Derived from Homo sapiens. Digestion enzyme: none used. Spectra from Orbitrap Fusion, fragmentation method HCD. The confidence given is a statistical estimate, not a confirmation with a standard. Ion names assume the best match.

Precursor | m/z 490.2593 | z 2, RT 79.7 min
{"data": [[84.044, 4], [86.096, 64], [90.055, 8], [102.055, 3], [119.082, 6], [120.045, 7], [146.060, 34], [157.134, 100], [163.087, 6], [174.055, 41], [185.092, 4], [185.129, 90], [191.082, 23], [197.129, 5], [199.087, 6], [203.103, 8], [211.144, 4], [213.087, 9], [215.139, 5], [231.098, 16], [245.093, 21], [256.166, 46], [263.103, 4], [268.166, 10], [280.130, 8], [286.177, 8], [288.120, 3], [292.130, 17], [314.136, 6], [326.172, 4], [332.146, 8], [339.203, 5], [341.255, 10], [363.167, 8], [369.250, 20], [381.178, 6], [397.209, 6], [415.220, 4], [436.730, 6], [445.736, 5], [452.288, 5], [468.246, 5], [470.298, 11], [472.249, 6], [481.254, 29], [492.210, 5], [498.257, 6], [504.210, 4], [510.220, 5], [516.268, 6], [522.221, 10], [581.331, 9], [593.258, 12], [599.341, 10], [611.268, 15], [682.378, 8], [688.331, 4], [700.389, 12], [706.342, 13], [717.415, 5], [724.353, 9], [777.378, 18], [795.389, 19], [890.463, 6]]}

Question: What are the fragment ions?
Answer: y1 at 90.055 | b2 at 215.139 | b6 at 706.342 | b7 at 777.378 | b8 at 890.463 | y2-H2O at 185.129 | y3-H2O at 256.166 | b2-H2O at 197.129 | b3-H2O at 326.172 | b6-H2O at 688.331 | precursor-H2O++ at 481.254 | E-H2O immonium at 84.044 | L/I immonium at 86.096 | E immonium at 102.055

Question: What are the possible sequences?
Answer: TIEQYAALA - 0.99

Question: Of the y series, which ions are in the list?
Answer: y1.

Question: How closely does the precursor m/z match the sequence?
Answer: Taking 490.2584 as the calculated m/z, the error equals +1.9 ppm.

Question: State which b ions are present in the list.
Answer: b2, b6, b7 and b8.

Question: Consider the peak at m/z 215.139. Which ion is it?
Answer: That's b2 at m/z 215.139, in other words the first 2 residues (TI), charge 1+.